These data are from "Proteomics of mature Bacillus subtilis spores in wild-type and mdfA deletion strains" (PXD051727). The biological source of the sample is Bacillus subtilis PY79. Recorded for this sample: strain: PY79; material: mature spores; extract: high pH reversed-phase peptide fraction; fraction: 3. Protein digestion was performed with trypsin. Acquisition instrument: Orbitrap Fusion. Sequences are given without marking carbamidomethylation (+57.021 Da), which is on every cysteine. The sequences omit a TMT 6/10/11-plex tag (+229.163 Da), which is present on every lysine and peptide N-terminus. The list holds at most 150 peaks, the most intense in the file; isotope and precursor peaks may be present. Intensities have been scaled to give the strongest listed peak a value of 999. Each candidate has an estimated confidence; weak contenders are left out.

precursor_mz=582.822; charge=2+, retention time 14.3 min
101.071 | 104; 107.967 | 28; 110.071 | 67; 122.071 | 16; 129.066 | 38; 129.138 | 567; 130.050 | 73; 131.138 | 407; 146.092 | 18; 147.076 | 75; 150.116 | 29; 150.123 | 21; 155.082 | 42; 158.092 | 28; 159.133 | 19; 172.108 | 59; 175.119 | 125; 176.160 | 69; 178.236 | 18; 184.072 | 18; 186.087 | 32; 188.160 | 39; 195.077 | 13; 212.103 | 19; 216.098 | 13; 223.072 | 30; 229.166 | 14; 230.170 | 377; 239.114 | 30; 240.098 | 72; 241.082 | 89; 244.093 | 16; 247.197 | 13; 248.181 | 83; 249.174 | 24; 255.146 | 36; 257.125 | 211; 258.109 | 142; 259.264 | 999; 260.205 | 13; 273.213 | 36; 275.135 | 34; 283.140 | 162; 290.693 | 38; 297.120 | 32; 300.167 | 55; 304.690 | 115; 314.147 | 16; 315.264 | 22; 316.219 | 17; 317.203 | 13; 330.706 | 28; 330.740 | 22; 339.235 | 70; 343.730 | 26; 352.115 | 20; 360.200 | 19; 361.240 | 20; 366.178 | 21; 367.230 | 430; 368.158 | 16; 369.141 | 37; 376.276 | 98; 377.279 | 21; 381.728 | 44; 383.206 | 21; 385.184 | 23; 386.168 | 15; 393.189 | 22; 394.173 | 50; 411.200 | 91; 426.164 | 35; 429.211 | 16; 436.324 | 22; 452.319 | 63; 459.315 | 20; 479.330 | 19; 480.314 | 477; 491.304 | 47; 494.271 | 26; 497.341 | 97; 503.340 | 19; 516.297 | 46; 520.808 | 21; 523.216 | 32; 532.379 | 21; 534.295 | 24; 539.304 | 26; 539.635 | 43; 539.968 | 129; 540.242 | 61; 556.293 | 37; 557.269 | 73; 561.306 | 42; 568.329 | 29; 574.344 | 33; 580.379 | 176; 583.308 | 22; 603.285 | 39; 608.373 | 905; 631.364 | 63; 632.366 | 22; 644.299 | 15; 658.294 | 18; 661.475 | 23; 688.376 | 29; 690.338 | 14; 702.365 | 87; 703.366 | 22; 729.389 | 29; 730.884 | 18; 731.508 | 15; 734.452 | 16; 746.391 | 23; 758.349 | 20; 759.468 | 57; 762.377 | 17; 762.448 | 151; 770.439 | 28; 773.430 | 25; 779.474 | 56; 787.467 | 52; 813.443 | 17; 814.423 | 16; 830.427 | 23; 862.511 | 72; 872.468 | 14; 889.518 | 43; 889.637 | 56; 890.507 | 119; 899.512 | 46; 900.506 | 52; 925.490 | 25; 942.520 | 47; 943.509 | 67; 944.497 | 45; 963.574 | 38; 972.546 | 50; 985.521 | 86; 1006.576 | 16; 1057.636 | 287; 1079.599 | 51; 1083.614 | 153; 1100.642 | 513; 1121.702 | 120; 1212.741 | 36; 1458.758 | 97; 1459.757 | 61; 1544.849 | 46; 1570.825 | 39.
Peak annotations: immonium Q 101.071, immonium H 110.071, y1-18 129.066, reporter ion 129.138, reporter ion 131.138, y1 147.076, tag ion 230.170, y2-18 257.125, y2-17 258.109, y2 275.135, QPG internal 283.140, GQQ internal 314.147, a1 339.235, b1 367.230, b5^2 381.728, y3-18 385.184, y3-17 386.168, QPGQ internal 411.200, a2 452.319, b2 480.314, y5-17 540.242, y5 557.269, a3 580.379, b3 608.373, a5 734.452, b5 762.448, a6 862.511, b6 890.507
Leading candidate: HLQPGQQQ (confidence 0.98)
Calculated mass: 1163.6250 Da | Intensity explained: 44% | Protein match: Uncharacterized protein YuzM (yuzM, C0H3R1) | Neutral mass: 1163.629 Da | Peptide ends: one end was not made by the enzyme | Stretches of unproven order: P4-G5